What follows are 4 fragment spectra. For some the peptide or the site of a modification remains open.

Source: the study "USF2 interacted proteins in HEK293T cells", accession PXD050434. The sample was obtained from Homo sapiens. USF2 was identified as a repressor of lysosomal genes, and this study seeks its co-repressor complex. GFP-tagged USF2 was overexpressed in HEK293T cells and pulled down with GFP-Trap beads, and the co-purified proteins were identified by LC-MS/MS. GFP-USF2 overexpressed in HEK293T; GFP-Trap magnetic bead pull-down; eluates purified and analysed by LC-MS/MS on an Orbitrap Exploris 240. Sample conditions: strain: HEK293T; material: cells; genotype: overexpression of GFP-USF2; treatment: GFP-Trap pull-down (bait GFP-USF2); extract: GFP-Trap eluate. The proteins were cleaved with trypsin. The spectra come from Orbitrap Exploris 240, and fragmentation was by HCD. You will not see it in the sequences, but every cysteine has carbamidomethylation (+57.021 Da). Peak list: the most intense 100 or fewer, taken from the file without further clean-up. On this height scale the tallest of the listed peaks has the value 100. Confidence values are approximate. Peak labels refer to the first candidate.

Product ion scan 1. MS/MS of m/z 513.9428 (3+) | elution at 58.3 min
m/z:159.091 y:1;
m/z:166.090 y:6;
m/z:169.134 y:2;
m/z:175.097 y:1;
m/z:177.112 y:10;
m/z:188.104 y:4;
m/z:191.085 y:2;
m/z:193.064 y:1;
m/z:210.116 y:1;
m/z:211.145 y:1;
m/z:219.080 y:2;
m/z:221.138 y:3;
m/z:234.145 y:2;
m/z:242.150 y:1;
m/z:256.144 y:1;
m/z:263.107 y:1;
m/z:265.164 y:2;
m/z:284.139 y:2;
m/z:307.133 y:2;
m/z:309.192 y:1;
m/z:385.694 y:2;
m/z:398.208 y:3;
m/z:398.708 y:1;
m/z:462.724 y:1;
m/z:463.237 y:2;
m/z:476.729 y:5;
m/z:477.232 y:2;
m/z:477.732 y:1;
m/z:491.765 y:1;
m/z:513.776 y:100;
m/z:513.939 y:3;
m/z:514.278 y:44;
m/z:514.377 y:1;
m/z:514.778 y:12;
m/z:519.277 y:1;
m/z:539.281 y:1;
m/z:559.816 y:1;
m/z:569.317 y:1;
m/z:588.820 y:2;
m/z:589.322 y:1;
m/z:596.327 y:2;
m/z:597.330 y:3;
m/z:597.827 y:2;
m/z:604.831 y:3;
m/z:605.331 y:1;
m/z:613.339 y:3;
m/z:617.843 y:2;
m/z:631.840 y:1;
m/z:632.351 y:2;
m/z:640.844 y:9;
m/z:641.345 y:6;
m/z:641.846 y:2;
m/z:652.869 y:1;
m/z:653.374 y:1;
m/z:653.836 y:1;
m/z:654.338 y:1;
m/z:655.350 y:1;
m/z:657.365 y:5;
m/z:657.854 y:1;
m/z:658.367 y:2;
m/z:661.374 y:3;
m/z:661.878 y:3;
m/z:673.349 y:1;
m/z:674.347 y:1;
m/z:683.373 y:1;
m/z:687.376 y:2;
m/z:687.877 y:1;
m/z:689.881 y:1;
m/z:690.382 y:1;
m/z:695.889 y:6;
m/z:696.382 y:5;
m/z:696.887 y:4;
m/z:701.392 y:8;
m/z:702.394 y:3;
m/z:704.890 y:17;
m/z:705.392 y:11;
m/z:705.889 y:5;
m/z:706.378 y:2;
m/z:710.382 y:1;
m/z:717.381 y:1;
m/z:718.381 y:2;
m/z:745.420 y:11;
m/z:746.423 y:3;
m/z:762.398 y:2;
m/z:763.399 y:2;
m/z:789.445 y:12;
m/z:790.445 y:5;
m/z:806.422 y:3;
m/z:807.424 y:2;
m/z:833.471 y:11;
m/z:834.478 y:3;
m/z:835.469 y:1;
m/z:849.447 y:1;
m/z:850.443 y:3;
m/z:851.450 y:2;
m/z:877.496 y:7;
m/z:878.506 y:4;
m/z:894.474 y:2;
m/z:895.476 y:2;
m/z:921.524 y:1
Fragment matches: none made
Candidate: unassigned

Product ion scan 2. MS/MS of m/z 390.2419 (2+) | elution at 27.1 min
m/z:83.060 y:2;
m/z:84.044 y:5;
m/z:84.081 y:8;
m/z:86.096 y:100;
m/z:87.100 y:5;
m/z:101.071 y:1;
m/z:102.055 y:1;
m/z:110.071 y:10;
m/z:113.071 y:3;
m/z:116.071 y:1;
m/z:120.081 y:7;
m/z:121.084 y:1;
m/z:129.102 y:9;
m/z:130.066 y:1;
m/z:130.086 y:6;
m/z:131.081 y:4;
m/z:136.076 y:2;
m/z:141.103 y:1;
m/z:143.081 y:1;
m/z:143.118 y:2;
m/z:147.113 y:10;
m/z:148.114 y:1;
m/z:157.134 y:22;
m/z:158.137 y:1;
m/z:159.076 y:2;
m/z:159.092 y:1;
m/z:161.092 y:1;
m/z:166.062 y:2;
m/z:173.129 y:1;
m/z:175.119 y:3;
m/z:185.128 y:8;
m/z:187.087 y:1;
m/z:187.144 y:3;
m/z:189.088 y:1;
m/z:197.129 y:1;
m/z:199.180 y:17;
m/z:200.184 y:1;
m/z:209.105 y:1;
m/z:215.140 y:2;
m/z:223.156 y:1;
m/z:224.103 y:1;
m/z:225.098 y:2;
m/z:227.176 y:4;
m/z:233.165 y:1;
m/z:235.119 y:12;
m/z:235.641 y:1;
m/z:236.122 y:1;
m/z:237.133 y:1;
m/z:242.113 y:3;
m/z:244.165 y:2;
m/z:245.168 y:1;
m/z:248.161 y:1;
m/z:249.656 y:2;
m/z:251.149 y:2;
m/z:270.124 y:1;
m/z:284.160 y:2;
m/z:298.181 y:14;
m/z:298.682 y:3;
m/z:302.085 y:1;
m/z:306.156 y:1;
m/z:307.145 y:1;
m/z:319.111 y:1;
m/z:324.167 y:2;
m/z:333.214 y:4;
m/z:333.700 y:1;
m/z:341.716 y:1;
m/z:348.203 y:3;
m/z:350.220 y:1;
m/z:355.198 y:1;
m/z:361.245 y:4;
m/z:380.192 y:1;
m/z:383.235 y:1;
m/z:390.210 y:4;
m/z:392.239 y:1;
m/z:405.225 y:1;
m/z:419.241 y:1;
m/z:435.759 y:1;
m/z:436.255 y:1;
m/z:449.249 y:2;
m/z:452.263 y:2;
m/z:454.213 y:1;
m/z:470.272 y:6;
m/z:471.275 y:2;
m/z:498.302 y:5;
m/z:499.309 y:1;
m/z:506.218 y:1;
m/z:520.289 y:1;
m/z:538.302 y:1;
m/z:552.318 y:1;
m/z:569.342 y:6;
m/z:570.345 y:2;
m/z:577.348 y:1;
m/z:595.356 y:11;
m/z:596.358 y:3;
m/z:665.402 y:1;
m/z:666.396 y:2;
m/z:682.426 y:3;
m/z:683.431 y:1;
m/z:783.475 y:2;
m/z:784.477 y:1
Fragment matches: imm. L/I 86.096 | a2 157.134 | y5(2+) 298.181 | int(PH) 235.119 | y5 595.356 | y1 147.113 | imm. H 110.071 | y1-H2O 129.102 | b2 185.128 | imm. K-NH3 84.081 | y1-NH3 130.086 | imm. L/I 13C 87.100 | y4 498.302 | y3 361.245 | y5 13C 596.358 | int(LT-CO) 187.144 | y5(2+) 13C 298.682 | int(PHL) 348.203 | y4(2+) 249.656 | y6 666.396 | int(HL) 251.149 | int(LT) 215.140 | int(PHLT) 449.249 | y5-H2O 577.348 | int(APH) 306.156 | a2 13C 158.137 | int(PH) 13C 236.122 | b4 419.241 | int(HL-CO) 223.156 | y2 248.161 | y6(2+) 333.700 | y4 13C 499.309 | y1 13C 148.114 | int(LT-H2O) 197.129
Candidate: LAPHLTK
Match confidence: 0.95
Calculated monoisotopic mass: 778.4701 Da; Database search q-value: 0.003

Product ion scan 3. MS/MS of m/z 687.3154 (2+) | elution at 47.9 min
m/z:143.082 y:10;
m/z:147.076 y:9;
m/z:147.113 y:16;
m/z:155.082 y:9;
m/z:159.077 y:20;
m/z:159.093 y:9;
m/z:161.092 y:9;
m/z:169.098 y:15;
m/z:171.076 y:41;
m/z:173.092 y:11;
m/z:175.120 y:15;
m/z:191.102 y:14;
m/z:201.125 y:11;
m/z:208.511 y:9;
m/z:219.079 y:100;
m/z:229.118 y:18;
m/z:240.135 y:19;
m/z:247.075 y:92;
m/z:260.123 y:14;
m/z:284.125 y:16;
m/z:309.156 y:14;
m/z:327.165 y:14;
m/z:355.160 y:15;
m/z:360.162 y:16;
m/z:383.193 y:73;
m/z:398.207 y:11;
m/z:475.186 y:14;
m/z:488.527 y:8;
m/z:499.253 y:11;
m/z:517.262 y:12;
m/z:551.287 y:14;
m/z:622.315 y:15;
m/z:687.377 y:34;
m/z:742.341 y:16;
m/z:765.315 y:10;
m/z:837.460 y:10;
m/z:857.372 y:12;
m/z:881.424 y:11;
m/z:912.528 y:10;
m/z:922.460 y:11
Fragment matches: a2 219.079 | b2 247.075 | int(LDPG) 383.193 | int(AS) 159.077 | int(PAA) 240.135 | int(LD) 229.118 | b7 742.341 | b3 360.162 | int(DPA) 284.125 | int(PA) 169.098 | int(DPAA) 355.160 | int(PAAS) 327.165 | int(PGLDPA) 551.287 | b4 475.186 | y2 191.102 | y3-H2O 260.123 | b8 857.372 | y6 517.262 | y2-H2O 173.092 | int(LD-CO) 201.125 | y6-H2O 499.253 | int(PAASA) 398.207 | int(AA) 143.082 | int(PG) 155.082
Candidate: DMLDPGLDPAASAT
Match confidence: 0.90
Calculated monoisotopic mass: 1372.6180 Da; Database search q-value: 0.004

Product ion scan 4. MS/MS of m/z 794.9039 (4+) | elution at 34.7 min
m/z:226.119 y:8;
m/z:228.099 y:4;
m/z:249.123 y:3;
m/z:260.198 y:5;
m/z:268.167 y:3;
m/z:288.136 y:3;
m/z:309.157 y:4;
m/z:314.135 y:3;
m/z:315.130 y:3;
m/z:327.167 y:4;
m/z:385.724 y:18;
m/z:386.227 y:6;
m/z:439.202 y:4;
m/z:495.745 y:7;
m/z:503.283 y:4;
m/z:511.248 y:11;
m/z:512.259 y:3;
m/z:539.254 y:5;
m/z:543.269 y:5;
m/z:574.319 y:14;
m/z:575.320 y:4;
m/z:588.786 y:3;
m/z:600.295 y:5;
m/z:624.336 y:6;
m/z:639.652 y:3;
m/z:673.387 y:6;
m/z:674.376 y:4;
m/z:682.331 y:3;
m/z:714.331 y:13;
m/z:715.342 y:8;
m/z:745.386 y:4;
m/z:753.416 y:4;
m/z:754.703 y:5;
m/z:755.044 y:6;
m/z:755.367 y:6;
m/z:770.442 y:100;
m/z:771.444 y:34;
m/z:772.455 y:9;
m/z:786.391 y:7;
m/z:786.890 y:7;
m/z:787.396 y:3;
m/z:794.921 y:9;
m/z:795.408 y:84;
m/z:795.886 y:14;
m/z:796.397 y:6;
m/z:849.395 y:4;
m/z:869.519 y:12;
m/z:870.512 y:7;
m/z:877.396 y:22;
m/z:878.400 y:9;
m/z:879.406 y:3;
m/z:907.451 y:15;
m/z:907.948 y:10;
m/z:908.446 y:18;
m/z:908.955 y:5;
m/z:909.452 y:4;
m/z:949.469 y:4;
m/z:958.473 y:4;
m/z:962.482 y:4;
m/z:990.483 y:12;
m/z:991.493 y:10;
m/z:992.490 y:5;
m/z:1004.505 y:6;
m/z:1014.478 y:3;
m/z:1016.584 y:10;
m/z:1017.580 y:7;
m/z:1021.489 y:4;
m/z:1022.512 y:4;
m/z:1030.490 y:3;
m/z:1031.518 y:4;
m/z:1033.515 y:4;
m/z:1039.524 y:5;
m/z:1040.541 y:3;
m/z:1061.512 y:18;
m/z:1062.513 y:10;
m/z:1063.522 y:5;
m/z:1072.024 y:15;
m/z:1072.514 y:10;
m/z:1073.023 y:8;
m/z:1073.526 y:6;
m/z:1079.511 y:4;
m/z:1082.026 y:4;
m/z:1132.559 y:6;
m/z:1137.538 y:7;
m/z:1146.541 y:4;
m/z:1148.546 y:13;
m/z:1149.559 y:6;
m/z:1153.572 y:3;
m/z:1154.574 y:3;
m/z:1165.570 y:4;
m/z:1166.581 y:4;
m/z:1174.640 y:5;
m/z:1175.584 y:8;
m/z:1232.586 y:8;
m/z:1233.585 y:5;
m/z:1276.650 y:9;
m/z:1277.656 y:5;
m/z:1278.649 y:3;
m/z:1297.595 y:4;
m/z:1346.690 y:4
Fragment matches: y7 770.442 | y7 13C 771.444 | b7 877.396 | b9 1061.512 | y7(2+) 385.724 | b20-H2O(2+) 1072.024 | y5 574.319 | b10 1148.546 | b6 714.331 | b8 990.483 | y8 869.519 | int(PVANE) 511.248 | b9 13C 1062.513 | y9 1016.584 | b8 13C 991.493 | b7 13C 878.400 | b11 1276.650 | int(PQ) 226.119 | y9 13C 1017.580 | b14-H2O(2+) 13C 786.890 | b14-H2O(2+) 786.391 | b8(2+) 495.745 | b10 13C 1149.559 | y7(2+) 13C 386.227 | int(PVANEL) 624.336 | y6 673.387 | b9 13C2 1063.522 | b11 13C 1277.656 | y2 260.198 | b5 600.295 | y11 1174.640 | b8 13C2 992.490 | b4 543.269 | y4 503.283 | b7(2+) 439.202 | a7 849.395 | y5 13C 575.320 | int(TPQ-H2O) 309.157 | b17-H2O(2+) 949.469 | a8 962.482 | a9 1033.515 | b19-H2O(2+) 1021.489 | b17(2+) 958.473 | int(TPQ) 327.167 | y7-NH3 753.416 | int(PVA) 268.167 | b19(2+) 1030.490 | int(TF) 249.123 | int(ANE) 315.130 | int(PDT) 314.135 | b14-H2O(2+) 13C2 787.396 | b11 13C2 1278.649 | b7 13C2 879.406
Candidate: RAWEGNYLASKPDTPQTSGTFVPVANELK
Match confidence: 0.99
Calculated monoisotopic mass: 3175.5938 Da; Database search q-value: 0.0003